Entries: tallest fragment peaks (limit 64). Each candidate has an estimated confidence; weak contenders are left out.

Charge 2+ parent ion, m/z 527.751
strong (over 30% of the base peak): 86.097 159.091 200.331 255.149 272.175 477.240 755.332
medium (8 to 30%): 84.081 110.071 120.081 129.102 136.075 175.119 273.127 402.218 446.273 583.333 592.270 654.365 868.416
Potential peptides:
* WIYDTSNR [99%]
Mods: none | Formula: C47H67N13O15 | Monoisotopic mass: 1053.4880 Da | Bonds covered: 5 of 7 | Stretches of unproven order: T5-N7
Fragment assignments:
* 86.097 = L/I immonium
* 136.075 = Y immonium
* 159.091 = W immonium
* 175.119 = y1
* 272.175 = a2
* 477.240 = y4
* 592.270 = y5
* 755.332 = y6
* 868.416 = y7

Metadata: Taxon: Rattus norvegicus. The digestion used trypsin.